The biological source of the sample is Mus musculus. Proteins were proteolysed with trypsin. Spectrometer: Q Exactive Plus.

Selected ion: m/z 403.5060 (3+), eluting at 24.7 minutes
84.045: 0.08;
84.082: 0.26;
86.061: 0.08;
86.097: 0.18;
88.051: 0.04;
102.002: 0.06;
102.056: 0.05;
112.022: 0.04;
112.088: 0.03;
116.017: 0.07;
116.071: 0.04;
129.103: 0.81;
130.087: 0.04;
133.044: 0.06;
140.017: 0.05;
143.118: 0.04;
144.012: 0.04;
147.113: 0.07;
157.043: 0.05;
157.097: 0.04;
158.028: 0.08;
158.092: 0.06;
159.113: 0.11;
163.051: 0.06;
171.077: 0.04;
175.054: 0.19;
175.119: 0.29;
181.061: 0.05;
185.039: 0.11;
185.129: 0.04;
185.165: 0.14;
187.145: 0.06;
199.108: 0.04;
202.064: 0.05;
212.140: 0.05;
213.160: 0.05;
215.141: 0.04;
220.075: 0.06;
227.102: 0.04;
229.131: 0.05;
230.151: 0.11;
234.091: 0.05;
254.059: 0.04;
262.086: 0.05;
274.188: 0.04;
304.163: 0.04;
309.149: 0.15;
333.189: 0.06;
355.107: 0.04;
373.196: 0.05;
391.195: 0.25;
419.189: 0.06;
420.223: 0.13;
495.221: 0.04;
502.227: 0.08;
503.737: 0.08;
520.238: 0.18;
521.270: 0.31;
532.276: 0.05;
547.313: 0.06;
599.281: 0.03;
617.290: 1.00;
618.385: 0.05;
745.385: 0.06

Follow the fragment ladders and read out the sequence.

The uncharged mass of the precursor at m/z 403.5060 (3+) is 1207.496 Da.

y ions read from the C-terminal end; the starting point is water plus a proton (19.018):
y1 175.119: +156.101 = R
y2 304.163: +129.044 = E
y3 391.195: +87.032 = S
y4 520.238: +129.043 = E
y5 617.290: +97.052 = P
y6 745.385: +128.095 = K
Mass difference, last y ion to MH+: 463.12 = a stretch of undetermined residues

These steps get as far as [463.12 Da]KPESER, leaving the gaps open.

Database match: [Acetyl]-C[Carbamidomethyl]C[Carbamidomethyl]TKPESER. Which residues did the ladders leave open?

463.12 = [Acetyl]-C[Carbamidomethyl]C[Carbamidomethyl]T (calculated 463.120)
Its calculated mass is 1207.496 Da, and the precursor gives 1207.496.

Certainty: probable, 90%
Interpreted peaks: y1 = 175.12, y2 = 304.16, y3 = 391.20, y4 = 520.24, y5 = 617.29, y5^2+ = 309.15, y6 = 745.39, y6^2+ = 373.20, y8^2+ = 503.74, y1-17 = 158.09, y4-18 = 502.23, y5-18 = 599.28, y8-17^2+ = 495.22, a1 = 175.05, imm(E-18) = 84.05, imm(K-17) = 84.08, imm(E) = 102.06, imm(R-17) = 112.09, imm(C(cam)) = 133.04